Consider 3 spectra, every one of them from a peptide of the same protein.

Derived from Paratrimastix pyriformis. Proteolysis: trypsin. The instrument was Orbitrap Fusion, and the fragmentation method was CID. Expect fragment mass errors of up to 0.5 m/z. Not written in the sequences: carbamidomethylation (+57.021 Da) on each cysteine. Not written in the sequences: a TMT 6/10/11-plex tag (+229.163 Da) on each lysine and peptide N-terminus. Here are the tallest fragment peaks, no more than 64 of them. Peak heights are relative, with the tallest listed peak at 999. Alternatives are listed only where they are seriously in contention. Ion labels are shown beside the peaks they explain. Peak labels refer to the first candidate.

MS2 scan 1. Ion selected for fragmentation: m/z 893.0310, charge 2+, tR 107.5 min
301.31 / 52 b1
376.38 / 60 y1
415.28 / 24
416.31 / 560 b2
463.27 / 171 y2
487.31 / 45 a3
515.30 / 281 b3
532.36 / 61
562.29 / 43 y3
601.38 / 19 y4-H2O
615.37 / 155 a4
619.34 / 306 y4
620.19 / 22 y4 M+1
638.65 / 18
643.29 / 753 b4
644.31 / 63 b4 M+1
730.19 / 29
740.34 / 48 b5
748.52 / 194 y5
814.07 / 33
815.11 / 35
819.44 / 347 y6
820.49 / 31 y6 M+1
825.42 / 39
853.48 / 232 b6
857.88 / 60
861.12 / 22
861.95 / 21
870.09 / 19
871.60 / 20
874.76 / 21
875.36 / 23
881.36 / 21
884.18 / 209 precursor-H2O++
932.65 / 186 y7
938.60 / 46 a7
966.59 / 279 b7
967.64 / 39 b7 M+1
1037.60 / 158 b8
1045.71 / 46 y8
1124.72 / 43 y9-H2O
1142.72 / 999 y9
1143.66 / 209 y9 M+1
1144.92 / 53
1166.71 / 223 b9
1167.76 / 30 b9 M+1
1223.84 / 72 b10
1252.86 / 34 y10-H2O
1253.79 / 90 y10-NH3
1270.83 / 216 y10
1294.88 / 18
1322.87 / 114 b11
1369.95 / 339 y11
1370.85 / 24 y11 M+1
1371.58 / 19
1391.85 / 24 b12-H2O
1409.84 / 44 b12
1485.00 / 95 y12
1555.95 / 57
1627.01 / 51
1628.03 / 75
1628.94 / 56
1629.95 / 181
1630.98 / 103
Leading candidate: ADVQPLLAEGVSK
Confidence: 99%

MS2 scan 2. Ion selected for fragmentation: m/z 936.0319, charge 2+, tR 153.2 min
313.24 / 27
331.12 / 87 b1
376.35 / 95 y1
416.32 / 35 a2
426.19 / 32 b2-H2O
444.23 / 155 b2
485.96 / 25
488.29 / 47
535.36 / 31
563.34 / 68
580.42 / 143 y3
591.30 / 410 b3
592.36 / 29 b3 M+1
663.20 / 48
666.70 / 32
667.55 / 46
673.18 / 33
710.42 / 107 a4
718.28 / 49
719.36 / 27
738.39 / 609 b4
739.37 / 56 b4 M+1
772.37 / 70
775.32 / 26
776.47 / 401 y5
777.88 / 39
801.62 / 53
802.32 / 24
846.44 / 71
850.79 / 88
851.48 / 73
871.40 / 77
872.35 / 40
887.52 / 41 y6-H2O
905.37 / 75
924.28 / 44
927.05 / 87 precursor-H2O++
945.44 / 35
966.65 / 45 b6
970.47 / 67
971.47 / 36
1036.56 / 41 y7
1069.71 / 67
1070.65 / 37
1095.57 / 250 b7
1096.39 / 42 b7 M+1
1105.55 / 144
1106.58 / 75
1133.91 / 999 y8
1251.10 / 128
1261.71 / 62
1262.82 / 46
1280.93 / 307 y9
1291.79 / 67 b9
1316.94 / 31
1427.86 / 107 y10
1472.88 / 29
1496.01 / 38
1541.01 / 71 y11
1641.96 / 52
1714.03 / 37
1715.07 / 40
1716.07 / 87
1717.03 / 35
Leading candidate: TLFFPMEPVGFK
Confidence: 99%

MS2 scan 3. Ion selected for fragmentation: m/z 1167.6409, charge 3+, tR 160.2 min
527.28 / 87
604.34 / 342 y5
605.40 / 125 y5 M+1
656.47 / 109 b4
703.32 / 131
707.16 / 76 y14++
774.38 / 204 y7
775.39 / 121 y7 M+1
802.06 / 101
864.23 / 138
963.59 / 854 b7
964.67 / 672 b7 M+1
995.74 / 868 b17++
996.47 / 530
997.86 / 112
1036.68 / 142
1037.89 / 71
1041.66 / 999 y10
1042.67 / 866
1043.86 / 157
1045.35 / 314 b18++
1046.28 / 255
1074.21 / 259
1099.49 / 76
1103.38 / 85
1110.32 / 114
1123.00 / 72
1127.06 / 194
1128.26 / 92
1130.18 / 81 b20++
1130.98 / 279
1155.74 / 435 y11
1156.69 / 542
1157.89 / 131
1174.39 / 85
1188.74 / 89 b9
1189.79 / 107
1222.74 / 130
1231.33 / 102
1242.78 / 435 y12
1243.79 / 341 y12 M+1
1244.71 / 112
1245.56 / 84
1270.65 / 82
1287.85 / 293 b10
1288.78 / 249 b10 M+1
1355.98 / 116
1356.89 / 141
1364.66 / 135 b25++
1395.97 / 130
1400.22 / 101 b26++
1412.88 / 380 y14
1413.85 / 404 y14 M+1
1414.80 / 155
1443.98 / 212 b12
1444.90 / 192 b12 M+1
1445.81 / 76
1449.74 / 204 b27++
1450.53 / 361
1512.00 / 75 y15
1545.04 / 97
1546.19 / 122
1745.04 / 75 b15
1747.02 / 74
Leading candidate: ALIESGYPQVGVTSLNMVGLSNPGLAVSQTLR
Confidence: 99%

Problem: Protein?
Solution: N-acetyl-D-glucosamine kinase (PAPYR_4135, A0ABQ8UMP5).